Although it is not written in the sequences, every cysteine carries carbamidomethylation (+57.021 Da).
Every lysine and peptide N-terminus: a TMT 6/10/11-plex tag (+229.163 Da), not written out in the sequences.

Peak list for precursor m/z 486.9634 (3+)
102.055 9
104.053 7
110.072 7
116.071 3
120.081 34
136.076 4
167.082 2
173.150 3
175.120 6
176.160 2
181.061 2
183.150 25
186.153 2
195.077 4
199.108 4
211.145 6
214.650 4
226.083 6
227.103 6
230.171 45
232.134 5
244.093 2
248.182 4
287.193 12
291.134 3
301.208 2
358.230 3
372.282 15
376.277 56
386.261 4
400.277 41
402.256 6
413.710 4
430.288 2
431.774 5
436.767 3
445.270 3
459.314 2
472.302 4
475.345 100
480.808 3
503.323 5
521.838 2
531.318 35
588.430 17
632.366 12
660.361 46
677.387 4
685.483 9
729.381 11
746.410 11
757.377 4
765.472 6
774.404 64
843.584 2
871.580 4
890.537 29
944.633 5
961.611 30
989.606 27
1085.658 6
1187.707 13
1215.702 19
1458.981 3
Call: GIMENPIVK, probability 0.99
Molecular formula: C60[13C]8H117N13[15N]2O17S; Calculated monoisotopic mass: 1457.8682 Da; Precursor error: +0.1 ppm; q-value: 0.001; Protein match: Protein PALS2 (PALS2, Q9NZW5); Residues: 27-35; Observed mass: 1457.868 Da; Order not fixed by the main ion series: none
Ions assigned:
- 102.055: Imm-E
- 104.053: Imm-M
- 183.150: internal PI-CO
- 211.145: internal PI
- 226.083: internal EN-H2O
- 230.171: whole tag
- 244.093: internal EN
- 287.193: b1+
- 372.282: a2+
- 376.277: y1+
- 400.277: b2+
- 475.345: y2+
- 503.323: a3+
- 531.318: b3+
- 588.430: y3+
- 632.366: a4+
- 660.361: b4+
- 685.483: y4+
- 746.410: a5+
- 757.377: b5-NH3+
- 774.404: b5+

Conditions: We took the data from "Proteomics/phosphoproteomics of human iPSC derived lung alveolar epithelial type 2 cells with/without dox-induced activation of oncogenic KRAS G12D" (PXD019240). The sample is from Homo sapiens. Sample details: strain: iPSC line with NKX2-1 GFP and SFTPC tdTomato reporters; material: iPSC-derived alveolar epithelial type 2 cells; genotype: doxycycline-inducible KRAS G12D in AAVS1; extract: whole proteome; tmt mix: doxycycline vs vehicle. Protein cleavage by trypsin. The instrument was Q Exactive HF-X. The software merged each recognised isotope cluster into one peak at charge 1.